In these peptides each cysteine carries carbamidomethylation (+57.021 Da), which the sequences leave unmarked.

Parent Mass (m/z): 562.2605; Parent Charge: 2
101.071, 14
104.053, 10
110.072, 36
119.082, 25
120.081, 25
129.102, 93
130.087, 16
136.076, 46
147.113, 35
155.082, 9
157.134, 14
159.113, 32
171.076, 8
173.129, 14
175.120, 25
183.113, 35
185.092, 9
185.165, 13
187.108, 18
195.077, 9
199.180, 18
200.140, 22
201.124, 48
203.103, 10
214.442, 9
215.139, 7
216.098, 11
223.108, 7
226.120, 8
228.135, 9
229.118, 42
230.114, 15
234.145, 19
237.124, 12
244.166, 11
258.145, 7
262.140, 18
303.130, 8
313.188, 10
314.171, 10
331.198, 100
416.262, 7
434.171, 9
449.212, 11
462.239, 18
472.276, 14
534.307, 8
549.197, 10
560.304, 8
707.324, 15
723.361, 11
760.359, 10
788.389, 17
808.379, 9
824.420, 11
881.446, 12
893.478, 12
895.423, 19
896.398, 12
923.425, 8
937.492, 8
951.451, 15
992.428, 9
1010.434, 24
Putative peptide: LDSTNMMPSK, probability 99%
Molecular formula: C45H78N12O17S2
Theoretical neutral mass: 1122.5049 Da
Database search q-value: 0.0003
Order not fixed by the main ion series: N5-M6
Assignments: 331.198 is y3, 129.102 is y1-H2O, 201.124 is a2, 229.118 is b2, 147.113 is y1, 1010.434 is y9, 234.145 is y2, 462.239 is y4, 130.087 is y1-NH3, 707.324 is y6, 104.053 is Imm-M, 314.171 is y3-NH3, 313.188 is y3-H2O, 992.428 is y9-H2O, 434.171 is internal STNM, 808.379 is y7, 303.130 is internal STN

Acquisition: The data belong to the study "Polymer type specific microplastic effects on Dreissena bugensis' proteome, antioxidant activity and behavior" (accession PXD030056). Source species: Dreissena rostriformis bugensis. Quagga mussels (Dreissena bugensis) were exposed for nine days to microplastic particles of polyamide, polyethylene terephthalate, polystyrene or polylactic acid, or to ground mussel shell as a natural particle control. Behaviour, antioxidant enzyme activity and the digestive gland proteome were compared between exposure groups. The sample: material: digestive gland. Cleaved with trypsin. Mass spectrometer used: Q Exactive HF-X.